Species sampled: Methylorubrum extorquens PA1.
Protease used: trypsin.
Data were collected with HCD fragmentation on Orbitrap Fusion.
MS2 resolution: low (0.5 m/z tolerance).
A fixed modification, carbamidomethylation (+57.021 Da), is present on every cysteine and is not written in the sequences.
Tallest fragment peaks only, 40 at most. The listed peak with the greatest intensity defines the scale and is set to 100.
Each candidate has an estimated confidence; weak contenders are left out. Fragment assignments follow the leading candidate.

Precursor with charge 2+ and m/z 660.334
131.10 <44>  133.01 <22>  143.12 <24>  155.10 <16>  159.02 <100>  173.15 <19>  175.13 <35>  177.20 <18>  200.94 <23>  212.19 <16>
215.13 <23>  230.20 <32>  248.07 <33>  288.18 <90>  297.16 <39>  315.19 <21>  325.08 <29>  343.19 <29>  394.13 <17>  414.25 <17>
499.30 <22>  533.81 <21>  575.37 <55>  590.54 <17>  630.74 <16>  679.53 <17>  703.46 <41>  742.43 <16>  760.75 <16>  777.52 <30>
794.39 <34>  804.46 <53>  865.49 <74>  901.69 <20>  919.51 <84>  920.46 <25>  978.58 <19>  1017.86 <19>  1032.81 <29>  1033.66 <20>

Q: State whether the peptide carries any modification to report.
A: No, none to report.

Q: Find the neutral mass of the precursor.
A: 1318.653 Da, which is the difference m/z − 1.00728 multiplied by 2.

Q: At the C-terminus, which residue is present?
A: That is arginine (R).

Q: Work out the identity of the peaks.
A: 288.18 b3 or y2, 919.51 y7, 575.37 y4, 804.46 y6, 131.10 a2, 703.46 y5, 175.13 y1, 343.19 y5-H2O 2+, 920.46 y7 isotope

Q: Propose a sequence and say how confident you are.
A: SAELDTQTWLR - secure

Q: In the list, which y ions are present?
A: y1, y4, y5, y6 and y7.

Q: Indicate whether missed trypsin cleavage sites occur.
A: No.